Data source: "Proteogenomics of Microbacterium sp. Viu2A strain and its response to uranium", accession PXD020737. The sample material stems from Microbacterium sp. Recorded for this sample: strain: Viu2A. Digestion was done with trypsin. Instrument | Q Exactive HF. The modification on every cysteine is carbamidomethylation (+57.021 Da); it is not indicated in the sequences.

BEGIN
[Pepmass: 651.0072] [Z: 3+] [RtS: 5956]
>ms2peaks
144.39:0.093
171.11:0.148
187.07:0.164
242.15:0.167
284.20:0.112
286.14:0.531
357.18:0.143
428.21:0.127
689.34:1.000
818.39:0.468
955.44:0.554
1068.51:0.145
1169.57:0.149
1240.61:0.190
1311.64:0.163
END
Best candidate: ADVAAVIAATLHEPCTVGR
Confidence: 0.99
Mods: only the fixed ones
Formula: C83H139N25O27S
Theoretical neutral mass: 1949.9993 Da
Precursor mass error: +0.2 ppm
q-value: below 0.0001
Observed mass: 1950.000 Da
Explained peaks: [(171.11, "int(VA)"), (187.07, "b2+"), (242.15, "int(VAA)"), (284.20, "int(AVI)"), (286.14, "b3+"), (357.18, "b4+"), (428.21, "b5+"), (689.34, "y6+"), (818.39, "y7+"), (955.44, "y8+"), (1068.51, "y9+"), (1169.57, "y10+"), (1240.61, "y11+"), (1311.64, "y12+")]